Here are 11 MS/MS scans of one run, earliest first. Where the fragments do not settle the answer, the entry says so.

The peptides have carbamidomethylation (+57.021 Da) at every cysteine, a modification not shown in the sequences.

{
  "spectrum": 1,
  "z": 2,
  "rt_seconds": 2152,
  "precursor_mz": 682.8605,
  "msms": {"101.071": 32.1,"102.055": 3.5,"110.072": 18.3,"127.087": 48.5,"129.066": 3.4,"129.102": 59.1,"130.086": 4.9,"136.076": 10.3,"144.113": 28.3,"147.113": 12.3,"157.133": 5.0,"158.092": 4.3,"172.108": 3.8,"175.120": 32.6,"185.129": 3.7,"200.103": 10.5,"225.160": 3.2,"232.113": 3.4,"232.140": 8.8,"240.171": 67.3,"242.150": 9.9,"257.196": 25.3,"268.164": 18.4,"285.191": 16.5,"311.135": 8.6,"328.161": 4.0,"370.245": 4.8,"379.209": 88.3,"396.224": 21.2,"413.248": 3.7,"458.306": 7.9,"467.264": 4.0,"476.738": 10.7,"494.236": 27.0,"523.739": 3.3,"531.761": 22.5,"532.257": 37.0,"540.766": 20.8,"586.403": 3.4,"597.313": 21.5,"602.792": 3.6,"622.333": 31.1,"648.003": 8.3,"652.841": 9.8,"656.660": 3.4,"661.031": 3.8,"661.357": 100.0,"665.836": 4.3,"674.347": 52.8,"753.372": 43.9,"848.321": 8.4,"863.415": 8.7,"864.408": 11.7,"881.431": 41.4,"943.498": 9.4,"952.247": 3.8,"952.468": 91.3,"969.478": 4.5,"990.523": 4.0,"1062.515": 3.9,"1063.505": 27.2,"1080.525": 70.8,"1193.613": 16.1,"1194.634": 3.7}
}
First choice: K(carb)LQAQMKDFGR
Posterior probability: 0.85
Precursor error: +2.5 ppm; Protein's organism: Dreissena polymorpha; Residues whose order the peaks leave open: none
Peak assignments: 101.071 = Imm-Q, 144.113 = a1, 158.092 = y1-NH3, 172.108 = int QA-CO, 175.120 = y1, 200.103 = int QA, 232.140 = y2, 242.150 = int LQ, 257.196 = a2, 268.164 = b2-NH3, 285.191 = b2, 328.161 = int QAQ, 379.209 = y3, 396.224 = b3-NH3, 413.248 = b3, 467.264 = b4-NH3, 476.738 = y8^2, 494.236 = y4, 531.761 = y9-H2O^2, 532.257 = y9-NH3^2, 540.766 = y9^2, 597.313 = y10^2, 622.333 = y5, 674.347 = prec-NH3^2, 753.372 = y6, 863.415 = y7-H2O, 864.408 = y7-NH3, 881.431 = y7, 952.468 = y8, 969.478 = b8-NH3, 1062.515 = y9-H2O, 1063.505 = y9-NH3, 1080.525 = y9, 1193.613 = y10

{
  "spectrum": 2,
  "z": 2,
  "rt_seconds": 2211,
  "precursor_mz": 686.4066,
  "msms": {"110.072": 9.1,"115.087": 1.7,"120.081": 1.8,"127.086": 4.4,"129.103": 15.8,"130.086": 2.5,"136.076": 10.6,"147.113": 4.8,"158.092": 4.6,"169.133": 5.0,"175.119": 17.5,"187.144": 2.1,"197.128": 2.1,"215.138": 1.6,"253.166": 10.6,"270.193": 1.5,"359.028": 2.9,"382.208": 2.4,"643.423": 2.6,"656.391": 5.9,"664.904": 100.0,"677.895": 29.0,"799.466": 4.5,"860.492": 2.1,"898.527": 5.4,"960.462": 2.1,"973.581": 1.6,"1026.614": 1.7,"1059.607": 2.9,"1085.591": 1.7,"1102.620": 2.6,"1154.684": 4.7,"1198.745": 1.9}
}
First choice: IRELTSVVQK(carb)R
Posterior probability: 0.90
Precursor error: -0.5 ppm; Protein's organism: Dreissena polymorpha; Residues whose order the peaks leave open: I1-R2, T5-V7, Q9-K10
Peak assignments: 158.092 = y1-NH3, 175.119 = y1, 253.166 = b2-NH3, 270.193 = b2, 382.208 = b3-NH3, 677.895 = prec-NH3^2, 799.466 = b7, 860.492 = y7, 898.527 = b8, 973.581 = y8, 1085.591 = y9-NH3, 1102.620 = y9

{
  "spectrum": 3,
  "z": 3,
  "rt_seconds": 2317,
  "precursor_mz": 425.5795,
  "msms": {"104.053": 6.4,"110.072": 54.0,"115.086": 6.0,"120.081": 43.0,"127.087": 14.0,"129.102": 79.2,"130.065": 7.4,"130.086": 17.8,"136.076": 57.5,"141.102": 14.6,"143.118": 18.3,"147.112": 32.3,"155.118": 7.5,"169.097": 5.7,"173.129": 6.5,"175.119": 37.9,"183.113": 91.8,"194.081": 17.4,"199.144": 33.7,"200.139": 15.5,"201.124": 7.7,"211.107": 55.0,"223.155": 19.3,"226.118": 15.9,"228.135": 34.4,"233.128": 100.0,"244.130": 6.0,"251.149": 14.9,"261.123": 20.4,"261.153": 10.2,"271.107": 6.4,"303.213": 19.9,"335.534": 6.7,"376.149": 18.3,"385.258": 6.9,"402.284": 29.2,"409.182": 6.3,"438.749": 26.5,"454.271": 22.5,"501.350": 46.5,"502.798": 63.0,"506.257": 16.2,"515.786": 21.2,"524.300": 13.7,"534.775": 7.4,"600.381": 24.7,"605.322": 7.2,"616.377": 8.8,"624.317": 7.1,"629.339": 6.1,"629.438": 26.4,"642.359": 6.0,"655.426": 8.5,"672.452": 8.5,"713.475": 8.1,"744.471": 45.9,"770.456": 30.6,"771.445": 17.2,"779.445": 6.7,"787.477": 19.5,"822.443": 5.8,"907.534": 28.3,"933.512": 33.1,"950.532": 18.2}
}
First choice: LNPYDK(carb)VVRK
Posterior probability: 0.65
Could also be: (carb)-LNPYDKVVRK (confidence 0.15)
These differ only in where the modification sits.
Peak assignments, assuming the first: 129.102 = y1-H2O, 130.086 = y1-NH3, 136.076 = Imm-Y, 147.112 = y1, 200.139 = a2, 211.107 = b2-NH3, 228.135 = b2, 303.213 = y2, 376.149 = int PYD, 385.258 = y3-NH3, 402.284 = y3, 501.350 = y4, 515.786 = y8-NH3^2, 524.300 = y8^2, 655.426 = y5-NH3, 672.452 = y5, 770.456 = y6-NH3, 787.477 = y6, 933.512 = y7-NH3, 950.532 = y7

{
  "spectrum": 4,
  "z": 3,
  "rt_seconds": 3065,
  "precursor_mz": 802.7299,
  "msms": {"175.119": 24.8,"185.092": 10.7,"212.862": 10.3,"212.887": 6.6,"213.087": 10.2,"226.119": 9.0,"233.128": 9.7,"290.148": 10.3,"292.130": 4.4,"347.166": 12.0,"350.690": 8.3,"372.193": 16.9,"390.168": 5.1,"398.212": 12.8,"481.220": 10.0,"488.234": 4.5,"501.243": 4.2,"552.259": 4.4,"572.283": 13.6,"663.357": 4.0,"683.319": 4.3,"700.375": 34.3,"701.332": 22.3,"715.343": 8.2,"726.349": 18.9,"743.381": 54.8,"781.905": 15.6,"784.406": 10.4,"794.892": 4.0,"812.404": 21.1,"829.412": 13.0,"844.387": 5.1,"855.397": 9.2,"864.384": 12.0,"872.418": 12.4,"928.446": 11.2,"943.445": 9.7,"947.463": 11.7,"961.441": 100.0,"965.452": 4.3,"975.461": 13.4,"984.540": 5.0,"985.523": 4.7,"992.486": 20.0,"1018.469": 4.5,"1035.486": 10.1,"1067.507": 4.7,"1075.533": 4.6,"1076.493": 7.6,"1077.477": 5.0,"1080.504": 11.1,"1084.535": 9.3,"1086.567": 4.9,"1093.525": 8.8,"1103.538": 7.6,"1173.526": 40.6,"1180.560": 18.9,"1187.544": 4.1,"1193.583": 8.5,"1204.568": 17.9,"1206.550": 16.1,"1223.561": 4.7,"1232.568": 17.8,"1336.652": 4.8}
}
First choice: ISNQNGSLNVGVSTYEPQK(carb)GDR
Posterior probability: 0.90
Precursor error: +4.5 ppm; Protein's organism: Dreissena polymorpha; Residues whose order the peaks leave open: I1-S2, N3-S7, L8-N9, V10-G11, S13-T14, P17-K19
Peak assignments: 175.119 = y1, 290.148 = y2, 347.166 = y3, 372.193 = y6^2, 390.168 = int YEP, 501.243 = y4-NH3, 683.319 = b7-H2O, 701.332 = b7, 726.349 = y6-NH3, 743.381 = y6, 855.397 = y7-NH3, 872.418 = y7, 928.446 = b9, 1018.469 = y8-NH3, 1035.486 = y8, 1067.507 = b11-NH3, 1084.535 = b11, 1103.538 = y20^2, 1206.550 = y10-NH3, 1223.561 = y10

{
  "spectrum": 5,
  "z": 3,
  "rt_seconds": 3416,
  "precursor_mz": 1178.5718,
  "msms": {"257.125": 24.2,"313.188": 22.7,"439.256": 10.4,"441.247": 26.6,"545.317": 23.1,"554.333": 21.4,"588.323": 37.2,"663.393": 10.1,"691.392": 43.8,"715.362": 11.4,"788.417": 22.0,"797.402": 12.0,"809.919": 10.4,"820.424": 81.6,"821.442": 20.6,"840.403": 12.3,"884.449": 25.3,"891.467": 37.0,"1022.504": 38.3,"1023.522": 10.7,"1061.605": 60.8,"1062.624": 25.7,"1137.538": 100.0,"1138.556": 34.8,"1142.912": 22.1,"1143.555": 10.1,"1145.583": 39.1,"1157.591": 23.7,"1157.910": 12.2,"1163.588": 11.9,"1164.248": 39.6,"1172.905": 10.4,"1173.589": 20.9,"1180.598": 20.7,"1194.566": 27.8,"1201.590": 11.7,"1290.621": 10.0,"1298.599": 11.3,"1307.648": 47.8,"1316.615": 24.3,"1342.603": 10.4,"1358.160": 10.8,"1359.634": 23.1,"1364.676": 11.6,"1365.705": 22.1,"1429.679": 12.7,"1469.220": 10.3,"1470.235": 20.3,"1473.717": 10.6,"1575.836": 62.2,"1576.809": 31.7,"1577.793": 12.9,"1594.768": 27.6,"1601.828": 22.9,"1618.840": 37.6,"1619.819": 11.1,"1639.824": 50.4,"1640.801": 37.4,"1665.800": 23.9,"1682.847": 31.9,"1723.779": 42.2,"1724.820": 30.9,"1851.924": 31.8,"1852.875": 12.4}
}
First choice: LAQQLHEAMDGLGTEEK(carb)PIIDVM(ox)ASHDNKQR
Posterior probability: 0.80
Peak assignments: 257.125 = int QQ, 313.188 = b3, 439.256 = int PIID, 441.247 = b4, 545.317 = y4, 554.333 = b5, 663.393 = a6, 691.392 = b6, 797.402 = y6, 820.424 = b7, 884.449 = y7, 891.467 = b8, 1022.504 = b9, 1137.538 = b10, 1172.905 = prec-NH3^3, 1194.566 = b11, 1201.590 = y10, 1290.621 = b12-NH3, 1298.599 = y11-H2O, 1307.648 = b12, 1316.615 = y11, 1364.676 = b13, 1429.679 = y12, 1575.836 = y14-CH4SO, 1594.768 = b15, 1639.824 = y14, 1723.779 = b16

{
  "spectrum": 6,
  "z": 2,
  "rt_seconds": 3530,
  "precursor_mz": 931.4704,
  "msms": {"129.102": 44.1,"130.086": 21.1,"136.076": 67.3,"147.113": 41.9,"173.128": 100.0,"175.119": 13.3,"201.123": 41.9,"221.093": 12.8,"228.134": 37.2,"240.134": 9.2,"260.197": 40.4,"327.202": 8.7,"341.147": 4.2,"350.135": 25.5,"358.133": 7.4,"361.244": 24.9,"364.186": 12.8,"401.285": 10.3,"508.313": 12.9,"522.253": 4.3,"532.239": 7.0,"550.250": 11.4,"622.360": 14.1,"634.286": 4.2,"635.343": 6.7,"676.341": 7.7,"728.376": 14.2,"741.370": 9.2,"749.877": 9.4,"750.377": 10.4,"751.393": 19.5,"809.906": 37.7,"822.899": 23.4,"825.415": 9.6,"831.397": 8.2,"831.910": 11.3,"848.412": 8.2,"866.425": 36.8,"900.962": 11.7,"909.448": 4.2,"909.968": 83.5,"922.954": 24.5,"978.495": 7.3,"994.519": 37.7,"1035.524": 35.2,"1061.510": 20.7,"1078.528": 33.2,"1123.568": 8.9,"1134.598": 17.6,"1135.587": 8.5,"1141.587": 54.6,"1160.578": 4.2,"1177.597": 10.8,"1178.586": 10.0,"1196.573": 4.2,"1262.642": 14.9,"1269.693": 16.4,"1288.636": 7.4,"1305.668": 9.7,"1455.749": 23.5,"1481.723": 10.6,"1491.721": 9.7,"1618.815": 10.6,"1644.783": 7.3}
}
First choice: not identified

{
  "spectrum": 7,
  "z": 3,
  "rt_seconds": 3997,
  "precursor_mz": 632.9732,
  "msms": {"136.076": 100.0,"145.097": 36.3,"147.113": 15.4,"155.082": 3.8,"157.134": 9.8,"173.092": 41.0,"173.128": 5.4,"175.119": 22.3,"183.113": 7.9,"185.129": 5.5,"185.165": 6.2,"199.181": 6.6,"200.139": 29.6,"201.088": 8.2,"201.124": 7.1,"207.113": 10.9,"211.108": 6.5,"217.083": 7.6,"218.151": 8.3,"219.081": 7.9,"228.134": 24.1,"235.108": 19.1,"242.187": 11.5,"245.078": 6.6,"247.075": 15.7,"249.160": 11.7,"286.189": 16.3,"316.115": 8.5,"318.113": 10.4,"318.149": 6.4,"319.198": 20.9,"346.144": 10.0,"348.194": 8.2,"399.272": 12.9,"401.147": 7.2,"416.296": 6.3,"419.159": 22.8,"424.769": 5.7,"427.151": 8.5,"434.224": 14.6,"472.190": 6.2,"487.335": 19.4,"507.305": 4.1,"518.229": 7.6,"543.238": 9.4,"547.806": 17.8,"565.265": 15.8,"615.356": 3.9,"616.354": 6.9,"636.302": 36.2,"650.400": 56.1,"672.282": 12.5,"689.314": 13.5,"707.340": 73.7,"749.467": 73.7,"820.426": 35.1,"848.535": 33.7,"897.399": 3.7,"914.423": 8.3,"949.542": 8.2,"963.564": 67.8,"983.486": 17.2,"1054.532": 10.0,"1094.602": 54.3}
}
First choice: no confident match

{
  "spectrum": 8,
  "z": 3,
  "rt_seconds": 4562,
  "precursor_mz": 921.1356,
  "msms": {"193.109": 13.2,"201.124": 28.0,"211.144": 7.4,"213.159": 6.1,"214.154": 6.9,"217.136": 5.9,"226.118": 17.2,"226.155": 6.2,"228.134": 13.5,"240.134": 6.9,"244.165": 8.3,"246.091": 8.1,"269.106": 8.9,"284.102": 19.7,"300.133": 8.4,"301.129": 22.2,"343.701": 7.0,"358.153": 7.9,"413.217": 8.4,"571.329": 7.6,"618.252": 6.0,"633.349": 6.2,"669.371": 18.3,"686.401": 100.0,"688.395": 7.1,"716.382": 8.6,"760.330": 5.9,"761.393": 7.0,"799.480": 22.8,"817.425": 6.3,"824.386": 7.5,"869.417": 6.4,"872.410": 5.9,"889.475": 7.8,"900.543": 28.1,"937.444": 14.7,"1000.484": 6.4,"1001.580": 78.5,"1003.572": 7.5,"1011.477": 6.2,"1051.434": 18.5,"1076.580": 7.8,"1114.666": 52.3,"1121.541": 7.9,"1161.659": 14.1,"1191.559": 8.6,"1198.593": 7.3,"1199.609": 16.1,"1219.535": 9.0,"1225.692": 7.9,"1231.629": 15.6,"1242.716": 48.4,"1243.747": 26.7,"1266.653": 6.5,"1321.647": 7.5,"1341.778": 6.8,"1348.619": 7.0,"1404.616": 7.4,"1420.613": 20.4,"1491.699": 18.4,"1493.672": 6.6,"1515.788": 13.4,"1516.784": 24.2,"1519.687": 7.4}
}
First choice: WNGYCVRDPASNVQITTIPW(ox)IVR
Posterior probability: 0.65
Could also be: WNGYCVRDPASNVQITTIP(ox)WIVR (confidence 0.10)
These differ only in where the modification sits.
Peak assignments, assuming the first: 211.144 = int IP, 213.159 = int IV, 228.134 = int VQ, 284.102 = b2-NH3, 300.133 = int PW(ox), 301.129 = b2, 343.701 = y5^2, 358.153 = b3, 413.217 = int IPW(ox), 669.371 = y5-NH3, 686.401 = y5, 760.330 = b13^2, 799.480 = y6, 824.386 = b14^2, 872.410 = b15-NH3^2, 900.543 = y7, 1001.580 = y8, 1051.434 = b8, 1114.666 = y9, 1219.535 = b10, 1225.692 = y10-NH3, 1242.716 = y10, 1341.778 = y11, 1420.613 = b12, 1519.687 = b13

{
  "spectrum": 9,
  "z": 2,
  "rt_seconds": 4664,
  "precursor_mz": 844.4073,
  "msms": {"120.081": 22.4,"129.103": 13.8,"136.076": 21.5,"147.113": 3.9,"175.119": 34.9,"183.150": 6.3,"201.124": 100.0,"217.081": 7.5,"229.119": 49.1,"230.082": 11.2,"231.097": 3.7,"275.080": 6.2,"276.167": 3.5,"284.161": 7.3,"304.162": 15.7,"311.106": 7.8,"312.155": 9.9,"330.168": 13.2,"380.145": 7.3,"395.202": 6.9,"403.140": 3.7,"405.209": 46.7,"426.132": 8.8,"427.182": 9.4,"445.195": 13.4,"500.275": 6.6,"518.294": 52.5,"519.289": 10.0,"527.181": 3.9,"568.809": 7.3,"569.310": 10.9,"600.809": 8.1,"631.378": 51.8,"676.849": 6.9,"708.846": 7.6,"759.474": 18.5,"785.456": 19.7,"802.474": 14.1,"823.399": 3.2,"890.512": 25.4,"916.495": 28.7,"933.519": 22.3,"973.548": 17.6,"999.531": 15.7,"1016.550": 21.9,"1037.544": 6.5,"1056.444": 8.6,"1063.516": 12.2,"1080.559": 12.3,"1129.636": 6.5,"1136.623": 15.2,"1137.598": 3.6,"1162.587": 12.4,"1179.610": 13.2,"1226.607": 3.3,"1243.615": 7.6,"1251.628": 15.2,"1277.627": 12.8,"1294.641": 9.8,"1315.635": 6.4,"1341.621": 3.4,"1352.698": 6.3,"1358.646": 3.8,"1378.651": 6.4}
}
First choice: DLTDYM(ox)MK(carb)ILTER
Posterior probability: 0.90
Precursor error: +2.6 ppm; Residues whose order the peaks leave open: D1-L2
Peak assignments: 136.076 = Imm-Y, 175.119 = y1, 201.124 = a2, 217.081 = int TD, 229.119 = b2, 231.097 = int TE, 304.162 = y2, 311.106 = int YM(ox), 312.155 = b3-H2O, 330.168 = b3, 380.145 = int TDY, 405.209 = y3, 426.132 = int DYM(ox), 427.182 = b4-H2O, 445.195 = b4, 518.294 = y4, 527.181 = int TDYM(ox), 631.378 = y5, 785.456 = y6-NH3, 802.474 = y6, 916.495 = y7-NH3, 933.519 = y7, 1016.550 = y8-CH4SO, 1080.559 = y8, 1243.615 = y9, 1294.641 = y10-CH4SO, 1341.621 = y10-NH3, 1358.646 = y10

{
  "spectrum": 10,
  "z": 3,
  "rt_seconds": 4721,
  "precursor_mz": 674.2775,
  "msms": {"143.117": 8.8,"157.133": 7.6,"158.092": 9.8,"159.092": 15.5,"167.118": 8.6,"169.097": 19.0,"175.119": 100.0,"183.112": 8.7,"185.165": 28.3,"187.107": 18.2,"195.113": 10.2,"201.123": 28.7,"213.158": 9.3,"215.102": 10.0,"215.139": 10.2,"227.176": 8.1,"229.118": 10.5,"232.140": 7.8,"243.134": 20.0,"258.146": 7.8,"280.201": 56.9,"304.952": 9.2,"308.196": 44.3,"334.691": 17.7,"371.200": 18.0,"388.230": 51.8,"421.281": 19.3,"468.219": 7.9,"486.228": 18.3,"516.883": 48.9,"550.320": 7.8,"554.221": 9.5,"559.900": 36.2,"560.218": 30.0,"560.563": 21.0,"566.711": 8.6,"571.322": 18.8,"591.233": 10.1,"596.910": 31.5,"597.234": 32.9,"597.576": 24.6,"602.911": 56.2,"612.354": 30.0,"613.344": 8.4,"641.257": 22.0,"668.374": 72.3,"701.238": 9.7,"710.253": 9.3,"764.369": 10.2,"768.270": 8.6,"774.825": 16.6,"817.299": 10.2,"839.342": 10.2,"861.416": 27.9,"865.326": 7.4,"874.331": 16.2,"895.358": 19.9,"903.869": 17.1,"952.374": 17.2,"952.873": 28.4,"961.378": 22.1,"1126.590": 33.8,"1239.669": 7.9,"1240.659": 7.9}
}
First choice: VDEEGQFMWPGFGDNVR + a calcium ion in place of two protons (+37.947 Da) (site open)
Posterior probability: 0.40
Peak assignments: 158.092 = y1-NH3, 159.092 = Imm-W, 175.119 = y1, 187.107 = a2, 215.102 = b2, 371.200 = y3-NH3, 388.230 = y3, 486.228 = y4-NH3, 559.900 = y14^3, 602.911 = y15^3, 641.257 = y16^3, 764.369 = y7, 839.342 = y14^2, 861.416 = y8, 895.358 = y15-NH3^2, 903.869 = y15^2, 952.374 = y16-H2O^2, 952.873 = y16-NH3^2, 961.378 = y16^2

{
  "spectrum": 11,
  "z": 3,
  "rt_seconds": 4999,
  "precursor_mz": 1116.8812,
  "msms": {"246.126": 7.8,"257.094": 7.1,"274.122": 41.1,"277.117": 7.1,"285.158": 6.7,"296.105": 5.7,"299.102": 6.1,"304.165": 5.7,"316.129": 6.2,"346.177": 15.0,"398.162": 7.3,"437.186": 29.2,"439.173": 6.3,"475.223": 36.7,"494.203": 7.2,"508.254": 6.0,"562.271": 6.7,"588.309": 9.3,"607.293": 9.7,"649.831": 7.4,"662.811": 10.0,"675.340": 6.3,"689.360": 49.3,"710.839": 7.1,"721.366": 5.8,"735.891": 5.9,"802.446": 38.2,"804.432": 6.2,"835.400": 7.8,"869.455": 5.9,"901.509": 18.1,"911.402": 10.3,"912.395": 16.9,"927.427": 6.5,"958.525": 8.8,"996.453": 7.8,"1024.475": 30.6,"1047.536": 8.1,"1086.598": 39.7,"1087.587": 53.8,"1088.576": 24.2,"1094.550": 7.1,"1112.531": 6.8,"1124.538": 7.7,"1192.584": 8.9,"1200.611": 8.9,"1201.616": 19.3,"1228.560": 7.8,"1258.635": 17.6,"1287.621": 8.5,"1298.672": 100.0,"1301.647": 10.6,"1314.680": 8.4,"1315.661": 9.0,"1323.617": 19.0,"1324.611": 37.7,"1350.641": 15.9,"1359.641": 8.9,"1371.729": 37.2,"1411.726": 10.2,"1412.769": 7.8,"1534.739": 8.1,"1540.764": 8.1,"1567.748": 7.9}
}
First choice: ILDGEMDHIPEVAFYM(ox)VGNIEEVVQKAER at M+1
Posterior probability: 0.90
Protein's organism: Dreissena polymorpha; Residues whose order the peaks leave open: I1-H8, P10-A13, Y15-M16, N19-I20, E22-A27, E28-R29
Peak assignments: 304.165 = y2, 710.839 = b13^2, 735.891 = y13^2, 911.402 = b8, 958.525 = y8, 1024.475 = b9, 1087.587 = y9, 1314.680 = y11, 1350.641 = b24-NH3^2, 1371.729 = y12, 1567.748 = b14

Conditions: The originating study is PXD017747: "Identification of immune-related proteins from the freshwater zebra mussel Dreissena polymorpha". The sample was sourced from Dreissena polymorpha. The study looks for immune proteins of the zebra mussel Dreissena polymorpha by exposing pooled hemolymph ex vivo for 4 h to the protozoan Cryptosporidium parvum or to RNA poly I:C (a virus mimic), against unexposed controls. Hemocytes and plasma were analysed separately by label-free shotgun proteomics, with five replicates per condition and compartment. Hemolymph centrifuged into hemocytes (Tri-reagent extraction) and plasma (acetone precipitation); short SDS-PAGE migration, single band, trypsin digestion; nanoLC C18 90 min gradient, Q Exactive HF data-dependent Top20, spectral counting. Protease used: trypsin. The mass spectrometer used for acquisition was Q Exactive HF.